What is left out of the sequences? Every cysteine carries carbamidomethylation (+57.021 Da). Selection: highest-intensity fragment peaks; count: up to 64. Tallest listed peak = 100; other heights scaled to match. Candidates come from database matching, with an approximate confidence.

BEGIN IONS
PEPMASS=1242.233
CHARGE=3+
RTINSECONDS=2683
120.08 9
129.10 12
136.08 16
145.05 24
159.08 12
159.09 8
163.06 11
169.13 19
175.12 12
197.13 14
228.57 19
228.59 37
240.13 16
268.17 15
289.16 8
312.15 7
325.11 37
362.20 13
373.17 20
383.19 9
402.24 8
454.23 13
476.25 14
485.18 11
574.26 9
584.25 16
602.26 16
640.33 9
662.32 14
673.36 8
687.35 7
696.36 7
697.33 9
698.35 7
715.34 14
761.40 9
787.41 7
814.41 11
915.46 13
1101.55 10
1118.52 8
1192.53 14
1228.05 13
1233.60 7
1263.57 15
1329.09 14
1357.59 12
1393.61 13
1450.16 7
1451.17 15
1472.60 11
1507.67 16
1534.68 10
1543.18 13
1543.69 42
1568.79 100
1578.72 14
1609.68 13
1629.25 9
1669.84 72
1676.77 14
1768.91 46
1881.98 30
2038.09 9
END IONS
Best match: ASVDPVAADLEMAAGLTDIFQHDTYCGDVWNTNK
Certainty: 99%
PTMs: only the fixed ones
Molecular formula: C161H242N42O56S2
Monoisotopic mass: 3723.6821 Da
Cleavages seen: 18 of 33
Protein's organism: Homo sapiens
Precursor neutral mass: 3723.677 Da
Residues whose order the peaks leave open: A1-S2, V3-D4, P5-V6, G15-Q21, T24-D28, T32-K34
Matched peaks:
| m/z | ion |
|---|---|
| 362.20 | y3+ |
| 476.25 | y4+ |
| 662.32 | y5+ |
| 761.40 | y6+ |
| 1357.59 | y11+ |
| 1472.60 | y12+ |
| 1609.68 | y13+ |
| 1192.53 | y20++ |
| 1228.05 | y21++ |
| 1263.57 | y22++ |
| 1329.09 | y23++ |
| 1393.61 | y24++ |
| 1450.16 | y25++ |
| 1507.67 | y26++ |
| 1543.18 | y27++ |
| 1578.72 | y28++ |
| 1676.77 | y30++ |
| 159.08 | b2+ |
| 373.17 | b4+ |
| 640.33 | b7+ |
| 129.10 | y1-H2O+ |
| 1534.68 | y27-NH3++ |
| 240.13 | b3-H2O+ |
| 268.17 | internal PVA |
| 312.15 | internal VDP |
| 383.19 | internal DPVA |
| 454.23 | internal PVAAD |
| 120.08 | immonium F |
| 136.08 | immonium Y |
| 159.09 | immonium W |
| 1543.69 | y27++ iso1 |
Apparently also in the isolation window: ECGVGVIVTPEQIEEAVEAAINR/2 at m/z 1242.13, with y1+ 175.12, y2+ 289.16, y3+ 402.24, b6+ 602.26, y6+ 673.36, b7+ 715.34, b8+ 814.41, b9+ 915.46, y10+ 1101.55, y14+ 1568.79, y15+ 1669.84, y16+ 1768.91, y17+ 1881.98, y19+ 2038.09

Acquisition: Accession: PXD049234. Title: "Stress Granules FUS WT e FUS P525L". Sample: Homo sapiens. Recorded for this sample: material: stress granule immunoprecipitate; genotype: FUS P525L; treatment: anti-GFP pull-down (GFP-G3BP1); stress: sodium arsenite 0.5 mM. The sample was digested using trypsin. The instrument was Orbitrap Exploris 480, and the fragmentation method was HCD.